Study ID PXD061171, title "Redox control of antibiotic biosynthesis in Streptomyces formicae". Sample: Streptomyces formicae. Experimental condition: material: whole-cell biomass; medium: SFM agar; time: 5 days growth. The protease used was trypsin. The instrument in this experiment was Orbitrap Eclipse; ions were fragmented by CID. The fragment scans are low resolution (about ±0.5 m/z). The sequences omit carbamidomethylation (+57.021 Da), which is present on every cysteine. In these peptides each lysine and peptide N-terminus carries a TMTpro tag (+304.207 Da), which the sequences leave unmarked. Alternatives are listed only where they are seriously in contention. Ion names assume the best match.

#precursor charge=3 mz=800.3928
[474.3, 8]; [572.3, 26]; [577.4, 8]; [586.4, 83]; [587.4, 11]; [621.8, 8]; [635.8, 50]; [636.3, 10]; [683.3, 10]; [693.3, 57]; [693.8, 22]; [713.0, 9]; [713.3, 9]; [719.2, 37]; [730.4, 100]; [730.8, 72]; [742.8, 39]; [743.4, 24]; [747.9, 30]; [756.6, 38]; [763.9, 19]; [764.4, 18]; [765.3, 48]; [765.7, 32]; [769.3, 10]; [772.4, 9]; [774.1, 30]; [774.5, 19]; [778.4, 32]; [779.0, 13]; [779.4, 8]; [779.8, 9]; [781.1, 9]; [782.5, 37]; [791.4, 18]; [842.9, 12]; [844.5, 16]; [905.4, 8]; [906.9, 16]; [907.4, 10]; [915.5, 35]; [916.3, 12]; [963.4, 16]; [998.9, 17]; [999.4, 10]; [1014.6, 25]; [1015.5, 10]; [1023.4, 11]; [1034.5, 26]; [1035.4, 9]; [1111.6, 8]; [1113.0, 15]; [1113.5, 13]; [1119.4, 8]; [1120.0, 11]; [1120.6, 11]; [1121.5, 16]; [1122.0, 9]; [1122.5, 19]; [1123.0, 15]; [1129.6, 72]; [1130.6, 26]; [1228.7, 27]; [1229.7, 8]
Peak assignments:
* 474.3 = y4
* 577.4 = b7-18^2
* 586.4 = b7^2
* 635.8 = b8^2
* 683.3 = y12^2
* 693.3 = b9^2
* 742.8 = b10^2
* 747.9 = y13^2
* 778.4 = b11^2
* 842.9 = b12^2
* 844.5 = y7
* 905.4 = b5
* 906.9 = b13^2
* 915.5 = y8
* 916.3 = y8 isotope
* 963.4 = b14^2
* 998.9 = b15^2
* 1014.6 = y9
* 1015.5 = y9 isotope
* 1034.5 = b6
* 1035.4 = b6 isotope
* 1111.6 = y10-18
* 1113.0 = b17^2
* 1129.6 = y10
* 1130.6 = y10 isotope
* 1228.7 = y11
* 1229.7 = y11 isotope
Best candidate: YYGGCEHVDVAEQIAIDR, 0.99
Matched intensity: 47%
Protein's organism: Streptomyces formicae
Observed mass: 2398.157 Da
Residues whose order the peaks leave open: Y1-C5, I16-D17